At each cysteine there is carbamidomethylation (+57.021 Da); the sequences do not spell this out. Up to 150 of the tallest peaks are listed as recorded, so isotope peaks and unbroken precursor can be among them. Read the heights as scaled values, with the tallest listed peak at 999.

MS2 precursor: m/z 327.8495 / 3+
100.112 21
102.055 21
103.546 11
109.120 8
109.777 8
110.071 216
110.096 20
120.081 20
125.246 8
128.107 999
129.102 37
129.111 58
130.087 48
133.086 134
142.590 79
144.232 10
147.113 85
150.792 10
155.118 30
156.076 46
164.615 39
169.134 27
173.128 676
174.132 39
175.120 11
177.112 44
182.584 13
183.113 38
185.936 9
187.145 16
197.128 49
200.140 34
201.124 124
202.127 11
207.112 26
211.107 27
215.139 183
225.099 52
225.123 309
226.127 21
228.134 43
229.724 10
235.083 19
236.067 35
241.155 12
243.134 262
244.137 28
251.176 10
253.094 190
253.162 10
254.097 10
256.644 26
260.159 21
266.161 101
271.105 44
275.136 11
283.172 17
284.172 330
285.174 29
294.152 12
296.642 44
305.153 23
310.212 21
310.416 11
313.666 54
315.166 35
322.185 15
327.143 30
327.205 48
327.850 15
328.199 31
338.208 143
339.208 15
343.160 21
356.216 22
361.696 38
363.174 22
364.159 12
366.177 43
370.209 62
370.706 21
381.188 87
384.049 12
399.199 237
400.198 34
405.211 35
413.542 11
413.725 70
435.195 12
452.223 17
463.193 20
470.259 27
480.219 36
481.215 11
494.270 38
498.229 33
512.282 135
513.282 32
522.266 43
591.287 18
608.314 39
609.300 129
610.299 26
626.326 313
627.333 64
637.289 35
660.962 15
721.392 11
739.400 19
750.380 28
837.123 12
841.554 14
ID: [+42.0106]-LSLNLDHK (confidence 99%)
Formula: C43H72N12O14
Precursor mass error: -2.5 ppm
Intensity explained: 80%
Protein: Multifunctional procollagen lysine hydroxylase and glycosyltransferase LH3 (PLOD3, O60568)
Residues: 208-215
Organism: Homo sapiens
Observed mass: 980.527 Da
Interpreted peaks:
110.07	imm(H)
128.11	a1
129.10	y1-H2O
129.11	a1+i
130.09	y1-NH3
142.59	y2²⁺
147.11	y1
173.13	int SL-CO
174.13	int SL-CO+i
183.11	int SL-H2O
200.14	int LN-CO
201.12	int SL
202.13	int SL+i
215.14	a2
225.10	int DH-CO
225.12	b2-H2O
226.13	b2-H2O+i
228.13	int LN
243.13	b2
244.14	b2+i
253.09	int DH
254.10	int DH+i
256.64	y4²⁺
266.16	y2-H2O
284.17	y2
285.17	y2+i
305.15	y5-NH3²⁺
313.67	y5²⁺
315.17	int SLN
327.85	precursor³⁺
338.21	b3-H2O
339.21	b3-H2O+i
343.16	int NLD
356.22	b3
361.70	y6-NH3²⁺
366.18	int LDH
370.21	y6²⁺
381.19	y3-H2O
399.20	y3
405.21	y7-NH3²⁺
413.73	y7²⁺
470.26	b4
480.22	int NLDH
494.27	y4-H2O
512.28	y4
513.28	y4+i
608.31	y5-H2O
609.30	y5-NH3
610.30	y5-NH3+i
626.33	y5
627.33	y5+i

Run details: In terms of species, the sample is from Homo sapiens. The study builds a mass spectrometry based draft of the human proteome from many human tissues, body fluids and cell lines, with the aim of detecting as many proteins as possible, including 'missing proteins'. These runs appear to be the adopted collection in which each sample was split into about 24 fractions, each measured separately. Proteolytic enzyme: trypsin. Spectra were acquired by HCD fragmentation.